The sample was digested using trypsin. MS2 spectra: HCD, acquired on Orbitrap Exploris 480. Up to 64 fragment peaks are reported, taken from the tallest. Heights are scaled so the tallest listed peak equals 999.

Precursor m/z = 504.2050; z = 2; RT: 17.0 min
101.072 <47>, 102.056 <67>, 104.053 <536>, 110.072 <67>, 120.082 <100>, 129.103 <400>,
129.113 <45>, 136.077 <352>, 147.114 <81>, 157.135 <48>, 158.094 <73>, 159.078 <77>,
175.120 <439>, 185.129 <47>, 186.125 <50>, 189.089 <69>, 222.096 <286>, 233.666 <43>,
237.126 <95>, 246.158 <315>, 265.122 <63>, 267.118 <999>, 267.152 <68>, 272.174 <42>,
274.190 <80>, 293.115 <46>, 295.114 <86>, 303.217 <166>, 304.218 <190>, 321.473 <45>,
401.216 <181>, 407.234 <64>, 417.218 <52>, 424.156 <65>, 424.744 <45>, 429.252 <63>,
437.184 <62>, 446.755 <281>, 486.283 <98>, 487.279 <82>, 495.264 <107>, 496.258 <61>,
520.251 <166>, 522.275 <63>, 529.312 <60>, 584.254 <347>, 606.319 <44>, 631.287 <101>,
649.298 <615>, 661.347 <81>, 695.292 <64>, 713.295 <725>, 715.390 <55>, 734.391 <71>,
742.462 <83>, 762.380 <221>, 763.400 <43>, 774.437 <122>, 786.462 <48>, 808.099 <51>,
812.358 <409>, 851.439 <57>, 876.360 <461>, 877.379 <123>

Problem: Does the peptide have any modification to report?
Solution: Yes, list oxidation on M5.

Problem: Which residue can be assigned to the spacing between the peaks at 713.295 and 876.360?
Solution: The spacing comes out at 163.065. That corresponds to tyrosine (Y), residue mass 163.063.

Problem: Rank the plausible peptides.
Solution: MYEFM(ox)DR - 98%

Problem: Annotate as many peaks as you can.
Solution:
102.056,immonium E
104.053,immonium M
120.082,immonium F
129.113,immonium R
136.077,immonium Y
158.094,y1-NH3
175.120,y1
265.122,internal YE-CO
267.118,a2
293.115,internal YE
295.114,b2
424.156,b3
437.184,y3
520.251,y4-CH4SO
584.254,y4
649.298,y5-CH4SO
695.292,y5-H2O
713.295,y5
812.358,y6-CH4SO
876.360,y6

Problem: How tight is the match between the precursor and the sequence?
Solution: Against the calculated m/z of 504.2017, the error is +6.6 ppm.